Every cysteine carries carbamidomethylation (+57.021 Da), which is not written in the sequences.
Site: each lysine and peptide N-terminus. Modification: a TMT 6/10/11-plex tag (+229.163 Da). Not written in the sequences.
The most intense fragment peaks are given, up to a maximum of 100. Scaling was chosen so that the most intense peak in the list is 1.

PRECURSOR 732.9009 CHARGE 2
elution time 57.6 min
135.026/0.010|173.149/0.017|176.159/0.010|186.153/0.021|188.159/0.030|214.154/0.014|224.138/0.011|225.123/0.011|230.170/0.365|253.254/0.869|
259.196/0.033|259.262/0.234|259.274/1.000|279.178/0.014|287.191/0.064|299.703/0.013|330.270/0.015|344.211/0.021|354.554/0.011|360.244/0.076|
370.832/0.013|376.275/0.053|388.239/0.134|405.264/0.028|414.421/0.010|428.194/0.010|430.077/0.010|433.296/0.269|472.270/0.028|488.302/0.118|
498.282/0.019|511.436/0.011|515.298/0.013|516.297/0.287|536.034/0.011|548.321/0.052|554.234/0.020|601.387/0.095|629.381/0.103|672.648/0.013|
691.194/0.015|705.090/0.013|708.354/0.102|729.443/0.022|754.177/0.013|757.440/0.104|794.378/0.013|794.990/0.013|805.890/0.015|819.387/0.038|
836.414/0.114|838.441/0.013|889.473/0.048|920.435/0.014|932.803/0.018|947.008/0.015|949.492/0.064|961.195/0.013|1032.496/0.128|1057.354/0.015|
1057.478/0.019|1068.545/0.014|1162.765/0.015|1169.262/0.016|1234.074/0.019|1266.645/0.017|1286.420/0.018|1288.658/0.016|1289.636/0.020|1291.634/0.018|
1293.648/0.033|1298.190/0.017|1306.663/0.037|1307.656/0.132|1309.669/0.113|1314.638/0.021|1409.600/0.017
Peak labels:
| m/z | ion |
|---|---|
| 376.275 | y1 |
| 433.296 | y2 |
| 548.321 | y3 |
| 708.354 | y4 |
| 836.414 | y5 |
| 949.492 | y6 |
| 287.191 | b1 |
| 388.239 | b2 |
| 516.297 | b3 |
| 629.381 | b4 |
| 757.440 | b5 |
| 1032.496 | b7 |
| 819.387 | y5-NH3 |
| 498.282 | b3-H2O |
| 259.196 | a1 |
| 360.244 | a2 |
| 488.302 | a3 |
| 601.387 | a4 |
| 729.443 | a5 |
| 230.170 | whole tag |
What it could be: {"GTQIQCDGK": "99%"}
Modifications: only the fixed ones | Calculated monoisotopic mass: 1463.7808 Da | Bond coverage: 8 of 8 | From protein: Agrin (MGAL_10B025405, A0A8B6BVN2) | Position in protein: 848-856 | Organism: Mytilus galloprovincialis | Neutral mass: 1463.787 Da

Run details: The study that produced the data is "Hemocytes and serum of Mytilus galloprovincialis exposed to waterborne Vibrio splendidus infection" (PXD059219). Source species: Mytilus galloprovincialis. Conditions of this sample: run type: fraction series; material: hemocytes; tmt mix: 5 control and 5 Vibrio splendidus infected pools; fraction: high pH fraction 4. Protease for the digest: trypsin. Which instrument? LTQ Orbitrap Elite.